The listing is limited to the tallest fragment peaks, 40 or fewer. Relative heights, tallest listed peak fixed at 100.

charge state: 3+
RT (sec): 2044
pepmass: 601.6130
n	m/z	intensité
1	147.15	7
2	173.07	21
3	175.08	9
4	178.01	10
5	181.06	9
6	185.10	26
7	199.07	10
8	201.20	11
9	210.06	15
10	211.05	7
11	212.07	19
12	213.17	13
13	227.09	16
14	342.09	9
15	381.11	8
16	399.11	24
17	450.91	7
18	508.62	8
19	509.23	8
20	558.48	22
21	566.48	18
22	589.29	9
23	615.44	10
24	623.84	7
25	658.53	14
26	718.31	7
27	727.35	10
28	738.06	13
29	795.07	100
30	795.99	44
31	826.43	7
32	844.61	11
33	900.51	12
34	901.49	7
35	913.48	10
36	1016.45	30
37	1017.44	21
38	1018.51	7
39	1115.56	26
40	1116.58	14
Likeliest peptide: EDDGASIVCSVNHESLK (90%)
Chemical formula: C73H119N21O30S
Precursor error: +1.1 ppm
Backbone bonds with an ion: 7 of 16
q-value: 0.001
Protein match: Cell adhesion molecule 3 (CADM3, Q8N126)
Protein positions: 201-217
Taxon: Homo sapiens
Neutral mass: 1801.817 Da
Peak assignments:
y1	147.15
b2-H2O	227.09
b3-H2O	342.09
b4-H2O	399.11
y9²⁺	509.23
y10²⁺	558.48
y12²⁺	658.53
y6	727.35
y7	826.43
y8	913.48
y9	1016.45
y9 iso1	1017.44
y10	1115.56
y10 iso1	1116.58

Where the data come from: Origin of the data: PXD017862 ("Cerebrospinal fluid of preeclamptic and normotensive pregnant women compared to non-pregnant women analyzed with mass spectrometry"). Taxonomy: Homo sapiens. Sample conditions: material: cerebrospinal fluid. Proteins were proteolysed with trypsin. Run on Orbitrap Fusion Lumos, fragmented with HCD. MS2 resolution: low (0.5 m/z tolerance).